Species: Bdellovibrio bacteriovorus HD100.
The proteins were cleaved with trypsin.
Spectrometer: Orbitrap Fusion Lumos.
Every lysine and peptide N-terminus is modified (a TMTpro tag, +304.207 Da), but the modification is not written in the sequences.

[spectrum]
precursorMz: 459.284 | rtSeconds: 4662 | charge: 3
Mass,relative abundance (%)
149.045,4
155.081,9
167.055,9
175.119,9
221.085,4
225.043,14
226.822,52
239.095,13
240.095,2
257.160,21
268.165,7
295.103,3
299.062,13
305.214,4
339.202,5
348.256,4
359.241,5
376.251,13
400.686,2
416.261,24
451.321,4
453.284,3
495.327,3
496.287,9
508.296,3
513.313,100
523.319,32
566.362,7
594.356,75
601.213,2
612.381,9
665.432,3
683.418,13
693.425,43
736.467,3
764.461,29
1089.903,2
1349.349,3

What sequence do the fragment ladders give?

The precursor is at m/z 459.284, its charge is 3+, and its neutral mass is 1374.830 Da.

Beginning at water plus a proton (19.018), read the y ions from the C-terminus:
y1 175.119: +156.101 = R
y3 359.241: +184.122 = a mass that would fit A + L/I
y4 416.261: +57.020 = G
y5 513.313: +97.052 = P
y6 612.381: +99.068 = V
y7 683.418: +71.037 = A
MH+ - last y ion: 692.42 = an unresolved gap

b series, read from the N-terminus, beginning at a proton (1.007):
b1 376.251: +375.244 = A with the terminal +304.21
b2 523.319: +147.068 = F
b3 594.356: +71.037 = A
b4 693.425: +99.069 = V
b5 764.461: +71.036 = A

From these steps alone: AFAVAVPG(184.122 Da)R.

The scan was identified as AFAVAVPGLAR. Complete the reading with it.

184.122: LA, 184.121 by calculation
The whole peptide comes to 1374.831 Da, against 1374.830 measured.

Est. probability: 0.99
Ion assignments:
- 155.081: internal-PG
- 175.119: y1
- 257.160: y5++
- 268.165: internal-AVP
- 305.214: tag ion
- 339.202: internal-PGLA
- 348.256: a1
- 359.241: y3
- 376.251: b1
- 416.261: y4
- 453.284: p-H2O+++
- 495.327: a2
- 496.287: y5-NH3
- 513.313: y5
- 523.319: b2
- 566.362: a3
- 594.356: b3
- 612.381: y6
- 665.432: a4
- 683.418: y7
- 693.425: b4
- 736.467: a5
- 764.461: b5